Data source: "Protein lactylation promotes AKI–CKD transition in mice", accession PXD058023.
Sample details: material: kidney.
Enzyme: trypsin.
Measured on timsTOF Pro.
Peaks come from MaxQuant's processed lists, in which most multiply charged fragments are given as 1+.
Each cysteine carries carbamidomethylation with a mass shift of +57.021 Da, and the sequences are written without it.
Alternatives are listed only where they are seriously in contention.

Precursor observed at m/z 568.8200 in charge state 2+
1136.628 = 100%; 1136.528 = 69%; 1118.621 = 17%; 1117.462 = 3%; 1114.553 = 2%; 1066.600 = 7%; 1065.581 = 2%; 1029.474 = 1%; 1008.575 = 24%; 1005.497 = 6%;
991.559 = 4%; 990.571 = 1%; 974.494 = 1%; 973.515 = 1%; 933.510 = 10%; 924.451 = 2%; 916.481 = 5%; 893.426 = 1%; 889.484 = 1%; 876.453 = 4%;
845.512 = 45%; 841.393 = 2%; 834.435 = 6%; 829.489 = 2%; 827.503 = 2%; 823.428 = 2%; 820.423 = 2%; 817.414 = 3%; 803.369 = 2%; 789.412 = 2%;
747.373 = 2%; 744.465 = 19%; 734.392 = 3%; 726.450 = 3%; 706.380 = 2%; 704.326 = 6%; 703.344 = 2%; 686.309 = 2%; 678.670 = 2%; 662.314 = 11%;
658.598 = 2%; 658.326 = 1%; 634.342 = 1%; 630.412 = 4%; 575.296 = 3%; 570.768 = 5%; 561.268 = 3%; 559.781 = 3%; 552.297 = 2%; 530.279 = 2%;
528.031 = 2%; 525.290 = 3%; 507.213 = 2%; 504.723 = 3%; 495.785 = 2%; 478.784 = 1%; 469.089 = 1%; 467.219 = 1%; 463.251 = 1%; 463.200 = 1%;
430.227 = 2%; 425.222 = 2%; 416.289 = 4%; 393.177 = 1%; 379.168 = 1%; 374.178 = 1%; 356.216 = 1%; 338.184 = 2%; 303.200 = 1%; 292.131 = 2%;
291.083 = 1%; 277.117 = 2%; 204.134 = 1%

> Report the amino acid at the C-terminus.
Lysine, symbol K.

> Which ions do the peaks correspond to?
y2 204.134; b3 292.131; y3 303.200; b4 393.177; y4 416.289; internal TNK[+86.0368] 430.227; y8-H2O 2+ 495.785; b5 507.213; y5 630.412; b6-H2O 703.344; b6-NH3 704.326; y6 744.465; b7-NH3 817.414; y7-H2O 827.503; b7 834.435; y7 845.512; b8-NH3 916.481; b8 933.510; b9-NH3 973.515; y8-H2O 990.571; y8-NH3 991.559; y8 1008.575; y9 1065.581; precursor 1136.628

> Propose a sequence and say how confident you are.
AGYTNK[+86.0368]IVGK
P(correct): 90%
Other possibilities: none found

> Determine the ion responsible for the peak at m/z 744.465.
mz=744.465; ion=y6; description=the last 6 residues (NKIVGK), charge 1+

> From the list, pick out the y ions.
y2, y3, y4, y5, y6, y7, y8 and y9.